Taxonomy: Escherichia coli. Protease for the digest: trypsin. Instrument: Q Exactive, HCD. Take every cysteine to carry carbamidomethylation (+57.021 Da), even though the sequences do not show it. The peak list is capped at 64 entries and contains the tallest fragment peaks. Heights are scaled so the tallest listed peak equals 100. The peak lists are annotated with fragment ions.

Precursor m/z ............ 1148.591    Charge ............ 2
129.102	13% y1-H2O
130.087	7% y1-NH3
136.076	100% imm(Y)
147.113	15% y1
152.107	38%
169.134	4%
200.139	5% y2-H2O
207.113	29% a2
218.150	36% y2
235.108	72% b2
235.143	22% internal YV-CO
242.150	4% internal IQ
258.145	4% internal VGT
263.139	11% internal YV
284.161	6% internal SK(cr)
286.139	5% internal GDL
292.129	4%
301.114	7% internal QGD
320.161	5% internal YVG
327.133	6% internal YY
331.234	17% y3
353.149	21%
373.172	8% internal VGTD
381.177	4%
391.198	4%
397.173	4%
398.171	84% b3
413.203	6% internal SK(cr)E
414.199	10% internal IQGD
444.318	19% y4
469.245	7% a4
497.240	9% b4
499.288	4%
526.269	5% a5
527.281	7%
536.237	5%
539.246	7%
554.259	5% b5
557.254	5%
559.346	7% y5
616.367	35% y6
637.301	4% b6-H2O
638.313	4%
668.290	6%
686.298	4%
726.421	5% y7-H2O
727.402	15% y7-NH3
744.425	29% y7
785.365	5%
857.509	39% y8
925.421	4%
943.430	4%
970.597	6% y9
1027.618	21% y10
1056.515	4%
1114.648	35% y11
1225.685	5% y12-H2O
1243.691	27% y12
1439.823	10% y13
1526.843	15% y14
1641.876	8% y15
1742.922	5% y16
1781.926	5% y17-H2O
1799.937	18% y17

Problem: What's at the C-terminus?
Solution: Lysine (K)

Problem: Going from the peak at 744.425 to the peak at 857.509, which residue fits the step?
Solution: Between the peaks lies a gap of 113.084, matching leucine or isoleucine (L/I), for which the residue mass is 113.084.

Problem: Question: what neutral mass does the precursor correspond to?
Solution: 2295.167 Da, from (m/z − 1.00728) × 2.

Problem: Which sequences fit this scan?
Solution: AYYVGTDSK(cr)ESGIIQGDLIAK 0.99

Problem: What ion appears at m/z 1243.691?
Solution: The ion y12 gives the peak at m/z 1243.691; it corresponds to the last 12 residues (ESGIIQGDLIAK), charge 1+.

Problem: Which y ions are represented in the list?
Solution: y1, y2, y3, y4, y5, y6, y7, y8, y9, y10, y11, y12, y13, y14, y15, y16 and y17.

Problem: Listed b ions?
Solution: b2, b3, b4 and b5.

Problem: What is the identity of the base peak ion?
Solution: Identity of m/z 136.076: imm(Y) - the immonium ion of tyrosine.